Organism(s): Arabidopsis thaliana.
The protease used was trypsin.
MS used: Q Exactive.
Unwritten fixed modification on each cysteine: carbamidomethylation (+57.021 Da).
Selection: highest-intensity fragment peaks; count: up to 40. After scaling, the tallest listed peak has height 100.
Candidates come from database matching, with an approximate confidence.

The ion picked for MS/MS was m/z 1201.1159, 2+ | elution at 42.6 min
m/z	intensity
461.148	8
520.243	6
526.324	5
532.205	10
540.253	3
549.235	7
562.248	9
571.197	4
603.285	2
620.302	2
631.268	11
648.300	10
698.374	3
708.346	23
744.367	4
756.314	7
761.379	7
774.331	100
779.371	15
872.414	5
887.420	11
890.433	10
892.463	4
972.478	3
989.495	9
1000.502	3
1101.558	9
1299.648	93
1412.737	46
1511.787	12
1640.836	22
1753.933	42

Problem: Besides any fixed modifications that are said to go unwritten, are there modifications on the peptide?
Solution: No modifications to list.

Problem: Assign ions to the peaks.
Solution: 526.324 = int. PTTLI; 532.205 = b5-NH3; 549.235 = b5; 562.248 = y5; 631.268 = b6-NH3; 648.300 = b6; 744.367 = b7-NH3; 756.314 = y7-H2O; 761.379 = b7; 774.331 = y7; 872.414 = b8-H2O; 887.420 = y8; 890.433 = b8; 972.478 = b9-NH3; 989.495 = b9; 1000.502 = y9; 1101.558 = y10; 1299.648 = y12; 1412.737 = y13; 1511.787 = y14; 1640.836 = y15; 1753.933 = y16

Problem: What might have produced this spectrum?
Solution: QYADAVIEVLPTTLIPDDNEGK (99%)